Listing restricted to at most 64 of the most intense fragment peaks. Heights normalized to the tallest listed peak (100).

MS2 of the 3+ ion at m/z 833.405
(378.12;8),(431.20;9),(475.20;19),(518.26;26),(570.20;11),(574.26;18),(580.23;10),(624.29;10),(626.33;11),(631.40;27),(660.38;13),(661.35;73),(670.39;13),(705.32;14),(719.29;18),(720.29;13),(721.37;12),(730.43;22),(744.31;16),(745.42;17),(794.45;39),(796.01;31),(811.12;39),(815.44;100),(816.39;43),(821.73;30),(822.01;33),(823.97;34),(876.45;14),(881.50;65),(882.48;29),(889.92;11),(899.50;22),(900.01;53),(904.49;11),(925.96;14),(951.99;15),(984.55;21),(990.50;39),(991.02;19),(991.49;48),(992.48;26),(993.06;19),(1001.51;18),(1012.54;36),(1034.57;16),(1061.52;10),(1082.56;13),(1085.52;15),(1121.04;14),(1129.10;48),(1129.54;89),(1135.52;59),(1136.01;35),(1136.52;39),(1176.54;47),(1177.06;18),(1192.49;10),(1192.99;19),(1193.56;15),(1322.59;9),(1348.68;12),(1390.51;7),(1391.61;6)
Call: LQSADYRNLDYFMSYISNGIK
How sure: very strong, 99%
PTMs: none; Monoisotopic mass: 2497.1948 Da; Bonds covered: 13 of 20; Residues whose order the peaks leave open: A4-N8, N18-K21
Assigned peaks: 431.20: y4, 518.26: y5, 631.40: y6, 794.45: y7, 881.50: y8, 1012.54: y9, 1322.59: y11, 719.29: y12^2+, 1085.52: y18^2+, 1129.10: y19^2+, 1192.99: y20^2+, 796.01: y20^3+, 475.20: b8^2+, 1061.52: b9, 670.39: b11^2+, 744.31: b12^2+, 991.02: b16^2+, 1034.57: b17^2+, 660.38: b6-H2O, 1082.56: b18-H2O^2+, 1176.54: b10 or b20^2+, 882.48: y8 M+1

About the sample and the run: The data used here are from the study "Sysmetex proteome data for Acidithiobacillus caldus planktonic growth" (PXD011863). The sample was prepared from Acidithiobacillus caldus. Sample conditions: material: planktonic cells. Cleavage enzyme: trypsin. Tandem mass spectra were obtained on LTQ Orbitrap Elite. Fragment m/z values are accurate only to about 0.5.